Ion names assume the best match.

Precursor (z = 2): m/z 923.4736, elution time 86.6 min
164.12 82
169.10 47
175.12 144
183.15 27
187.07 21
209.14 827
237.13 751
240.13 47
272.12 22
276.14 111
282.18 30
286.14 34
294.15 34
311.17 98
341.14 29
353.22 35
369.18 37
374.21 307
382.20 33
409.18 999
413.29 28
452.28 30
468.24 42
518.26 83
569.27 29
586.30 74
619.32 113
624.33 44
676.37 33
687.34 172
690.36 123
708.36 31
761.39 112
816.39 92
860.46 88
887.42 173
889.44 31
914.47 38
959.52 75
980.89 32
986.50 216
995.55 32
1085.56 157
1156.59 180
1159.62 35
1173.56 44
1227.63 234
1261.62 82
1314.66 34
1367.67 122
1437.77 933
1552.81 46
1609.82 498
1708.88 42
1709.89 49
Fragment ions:
175.12  y1
209.14  a2
237.13  b2
272.12  VGD internal
276.14  b3-H2O
282.18  PIA internal
294.15  b3
341.14  PDQ internal
353.22  PIAA internal
369.18  VGDP internal
374.21  y3
409.18  b4
452.28  PIAAV internal
569.27  y5-NH3
586.30  y5
619.32  b6
687.34  y6
690.36  b7
761.39  b8
816.39  y7
860.46  b9
887.42  y8
914.47  parent-H2O++
959.52  b10
986.50  y9
1085.56  y10
1156.59  y11
1159.62  b12
1227.63  y12
1437.77  y14
1552.81  y15
1609.82  y16
1708.88  y17
1709.89  y17 M+1
Rank 1: HVGDPIAAVVAETPDQAR (confident)
Monoisotopic mass: 1844.9381 Da | Precursor mass error: -2.9 ppm | Intensity explained: 87% | Source protein: Carbon monoxide dehydrogenase, large subunit (coxL-1, Q5LT95) | Protein positions: 108-125 | Measured neutral mass: 1844.933 Da | Order not fixed by the main ion series: P5-I6, P14-D15, Q16-A17

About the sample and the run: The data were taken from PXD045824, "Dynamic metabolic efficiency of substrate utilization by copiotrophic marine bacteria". The study covers Alteromonas macleodii and Ruegeria pomeroyi DSS-3. Sample details: strain: DSS-3; material: cells; medium: acetate. Digest: trypsin. Spectra from Orbitrap Fusion.